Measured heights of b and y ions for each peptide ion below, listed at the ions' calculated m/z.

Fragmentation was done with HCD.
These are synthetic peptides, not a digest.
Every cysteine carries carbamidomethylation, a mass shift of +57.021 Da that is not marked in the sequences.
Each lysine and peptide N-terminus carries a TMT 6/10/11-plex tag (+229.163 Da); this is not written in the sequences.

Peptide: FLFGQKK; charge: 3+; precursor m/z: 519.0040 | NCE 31
367.270 80 y2(2+)
376.276 220 y1
377.239 480 b1
431.300 70 y3(2+)
459.810 340 y4(2+)
490.323 310 b2
533.345 749 y5(2+)
589.887 999 y6(2+)
637.391 160 b3
822.471 80 b5
918.614 60 y4

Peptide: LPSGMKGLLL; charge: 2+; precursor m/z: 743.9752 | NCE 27
343.254 999 b1
440.307 10 b2
527.339 20 b3
536.833 70 b6(2+)
565.344 30 b7(2+)
572.852 220 y9(2+)
584.361 10 b4
621.886 260 b8(2+)
678.428 470 b9(2+)
772.549 20 y5
960.611 10 y7
1144.696 380 y9

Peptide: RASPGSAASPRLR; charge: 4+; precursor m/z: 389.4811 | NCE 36
175.119 390 y1
193.639 240 b1(2+)
271.182 160 y4(2+)
272.674 130 b3(2+)
288.203 170 y2
314.698 60 y5(2+)
321.200 10 b4(2+)
337.861 160 y10(3+)
349.711 170 b5(2+)
350.217 190 y6(2+)
385.735 250 y7(2+)
393.227 759 b6(2+)
423.240 130 b11(3+)
428.746 999 b7(2+)
429.251 849 y8(2+)
444.304 10 y3
457.762 949 y9(2+)
460.935 70 b12(3+)
464.264 519 b8(2+)
506.288 539 y10(2+)
507.780 170 b9(2+)
541.357 60 y4
544.340 20 b3
549.804 70 y11(2+)
556.307 10 b10(2+)
585.323 50 y12(2+)
628.389 40 y5
698.415 20 b5
699.426 50 y6
770.463 10 y7
785.447 60 b6
856.484 50 b7
857.495 30 y8
914.517 20 y9

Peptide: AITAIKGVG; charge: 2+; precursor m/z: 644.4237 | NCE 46
301.207 929 b1
414.291 619 b2
515.339 829 b3
528.863 70 b6(2+)
557.373 40 b7(2+)
586.376 999 b4
589.387 380 y4
699.460 330 b5
702.471 170 y5
773.508 100 y6
874.556 130 y7
987.640 40 y8

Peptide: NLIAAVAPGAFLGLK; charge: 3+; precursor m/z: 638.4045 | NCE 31
376.276 360 y1
489.360 230 y2
516.326 330 y8(2+)
546.381 929 y3
641.418 80 b4
659.465 300 y4
712.456 450 b5
806.534 80 y5
811.524 500 b6
882.561 999 b7
1031.645 230 y8
1107.672 60 b10

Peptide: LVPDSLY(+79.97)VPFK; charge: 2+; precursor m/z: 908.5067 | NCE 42
343.254 999 b1
376.276 320 y1
442.323 470 b2
523.344 60 y2
620.397 609 y3
654.402 110 b4
719.465 60 y4
741.434 50 b5
854.518 40 b6
1097.548 20 b7
1162.611 10 y7

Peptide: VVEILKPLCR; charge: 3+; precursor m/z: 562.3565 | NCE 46
175.119 649 y1
329.239 679 b1
335.150 120 y2
428.307 410 b2
448.234 40 y3
451.776 40 y5(2+)
508.318 50 y6(2+)
545.286 589 y4
557.350 999 b3
564.860 70 y7(2+)
570.891 310 b6(2+)
629.381 60 y8(2+)
670.434 440 b4
675.960 10 b8(2+)
678.915 80 y9(2+)
783.518 200 b5
902.544 80 y5
1015.628 90 y6
1128.712 60 y7
1257.755 60 y8
1356.823 60 y9

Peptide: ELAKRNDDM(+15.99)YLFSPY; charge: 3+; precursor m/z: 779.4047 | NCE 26
182.081 20 y1
279.134 999 y2
366.166 200 y3
643.385 120 b7(2+)
700.899 170 b8(2+)
774.416 30 b9(2+)
855.948 40 b10(2+)
912.490 110 b11(2+)
986.024 170 b12(2+)
1029.540 240 b13(2+)

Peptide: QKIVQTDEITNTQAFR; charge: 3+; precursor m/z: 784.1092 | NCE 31
120.081 60 imm(F)
175.119 390 y1
322.187 60 y2
358.247 210 b2(2+)
393.224 70 y3
414.789 509 b3(2+)
464.323 749 b4(2+)
521.283 60 y4
528.352 669 b5(2+)
578.876 330 b6(2+)
622.331 150 y5
636.390 999 b7(2+)
700.911 749 b8(2+)
736.374 170 y6
757.453 460 b9(2+)
807.977 200 b10(2+)
828.571 70 b3
837.421 539 y7
864.998 170 b11(2+)
915.522 70 b12(2+)
927.639 100 b4
950.505 230 y8
979.552 90 b13(2+)
997.049 170 y15(2+)
1015.070 80 b14(2+)
1055.698 50 b5
1079.548 490 y9
1088.604 180 b15(2+)
1194.575 220 y10
1295.623 390 y11
1400.815 40 b8
1423.681 300 y12
1522.750 150 y13

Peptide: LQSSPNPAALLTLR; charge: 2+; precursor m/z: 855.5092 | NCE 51
175.119 869 y1
288.203 150 y2
343.254 999 b1
389.251 80 y3
471.313 689 b2
502.335 60 y4
558.345 360 b3
645.377 559 b4
686.456 30 y6
742.430 20 b5
757.493 10 y7
854.546 50 y8
856.473 609 b6
953.525 20 b7
1024.562 30 b8
1065.641 20 y10